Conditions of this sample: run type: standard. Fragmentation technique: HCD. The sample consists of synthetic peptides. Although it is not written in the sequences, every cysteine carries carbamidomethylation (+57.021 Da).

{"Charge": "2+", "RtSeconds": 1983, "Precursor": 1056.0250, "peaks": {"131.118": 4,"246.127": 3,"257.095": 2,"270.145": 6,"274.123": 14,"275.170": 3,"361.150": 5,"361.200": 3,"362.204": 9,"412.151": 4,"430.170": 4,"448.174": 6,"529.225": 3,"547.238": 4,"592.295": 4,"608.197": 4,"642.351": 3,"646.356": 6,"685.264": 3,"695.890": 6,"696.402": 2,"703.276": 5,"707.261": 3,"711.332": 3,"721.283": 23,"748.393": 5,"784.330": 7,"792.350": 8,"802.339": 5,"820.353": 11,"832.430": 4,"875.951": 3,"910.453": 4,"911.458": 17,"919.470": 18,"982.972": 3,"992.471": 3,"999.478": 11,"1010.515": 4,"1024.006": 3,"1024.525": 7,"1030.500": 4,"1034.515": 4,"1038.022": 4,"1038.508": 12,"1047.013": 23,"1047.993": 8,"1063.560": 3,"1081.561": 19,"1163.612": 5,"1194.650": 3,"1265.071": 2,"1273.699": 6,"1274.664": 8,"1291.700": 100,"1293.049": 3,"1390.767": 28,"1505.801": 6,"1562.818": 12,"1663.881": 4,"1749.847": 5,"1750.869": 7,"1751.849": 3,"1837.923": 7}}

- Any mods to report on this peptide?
  No, there is none to report.

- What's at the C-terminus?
  Lysine (K)

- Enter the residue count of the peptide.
  Residues: 19.

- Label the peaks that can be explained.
  - 1291.700: y11
- 1390.767: y12
- 721.283: b7
- 1047.013: parent-18^2
- 1081.561: y9
- 919.470: y17^2
- 911.458: y7
- 274.123: b2
- 1562.818: y14
- 999.478: y18^2
- 820.353: b8
- 362.204: y3
- 792.350: a8
- 1274.664: y11-17
- 1837.923: y17
- 1750.869: y16
- 1273.699: y11-18
- 695.890: y12^2
- 646.356: y11^2
- 1505.801: y13
- 1749.847: b16
- 748.393: y6
- 361.150: b3
- 802.339: b8-18
- 703.276: b7-18
- 592.295: y5
- 910.453: y17-18^2
- 1030.500: b10
- 832.430: y15^2
- 1663.881: y15
- 430.170: b4-18
- 246.127: a2
- 875.951: y16^2
- 275.170: y2
- 1194.650: y10
- 1063.560: y9-18
- 982.972: b18^2

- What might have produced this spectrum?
  LCSSTGDVPIGIYRTESQK
ID confidence: 99%

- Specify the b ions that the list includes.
  b2, b3, b7, b8, b10, b16 and b18.